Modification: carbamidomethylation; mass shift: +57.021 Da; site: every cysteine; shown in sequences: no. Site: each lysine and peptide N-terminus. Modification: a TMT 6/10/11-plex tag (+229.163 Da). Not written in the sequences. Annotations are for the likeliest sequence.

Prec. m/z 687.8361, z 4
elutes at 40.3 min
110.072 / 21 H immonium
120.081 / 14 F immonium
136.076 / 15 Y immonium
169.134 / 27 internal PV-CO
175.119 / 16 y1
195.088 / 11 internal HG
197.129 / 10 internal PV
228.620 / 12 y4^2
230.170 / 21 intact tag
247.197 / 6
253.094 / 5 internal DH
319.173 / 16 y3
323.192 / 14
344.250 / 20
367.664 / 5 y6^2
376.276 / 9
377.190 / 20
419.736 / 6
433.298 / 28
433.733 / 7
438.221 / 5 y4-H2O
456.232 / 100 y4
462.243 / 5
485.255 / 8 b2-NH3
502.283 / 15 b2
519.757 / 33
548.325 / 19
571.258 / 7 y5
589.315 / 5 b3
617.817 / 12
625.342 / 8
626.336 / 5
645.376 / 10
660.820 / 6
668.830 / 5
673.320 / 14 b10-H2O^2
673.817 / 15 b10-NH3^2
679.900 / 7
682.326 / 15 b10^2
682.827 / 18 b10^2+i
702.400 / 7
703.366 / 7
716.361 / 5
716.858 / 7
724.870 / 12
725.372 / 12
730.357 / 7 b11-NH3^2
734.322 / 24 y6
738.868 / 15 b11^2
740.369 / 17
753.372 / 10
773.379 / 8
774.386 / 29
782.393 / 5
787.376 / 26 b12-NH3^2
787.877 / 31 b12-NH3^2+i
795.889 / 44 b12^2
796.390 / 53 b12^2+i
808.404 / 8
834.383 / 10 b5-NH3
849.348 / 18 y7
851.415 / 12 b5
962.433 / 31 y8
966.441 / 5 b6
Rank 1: R(cit)DSFDDRGPSLNPVLDYDHGSR (confidence 0.90)
Modifications: citrullination on R1 | Formula: C114[13C]4H179N34[15N]O41

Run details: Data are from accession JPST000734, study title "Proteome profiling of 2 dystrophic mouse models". Derived from Mus musculus. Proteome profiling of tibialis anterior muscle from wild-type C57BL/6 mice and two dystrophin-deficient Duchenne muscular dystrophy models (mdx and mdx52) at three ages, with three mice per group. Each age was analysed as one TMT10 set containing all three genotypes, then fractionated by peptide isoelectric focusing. Recorded for this sample: strain: C57BL/6 background; material: tibialis anterior muscle; health: mixed: healthy and Duchenne muscular dystrophy models; time: 80 weeks of age; multiplexed genotypes: wild type, mdx, mdx52 (3 mice each); fraction: IEF fraction 25. The protease used was trypsin. Fragmentation: HCD; instrument: Q Exactive.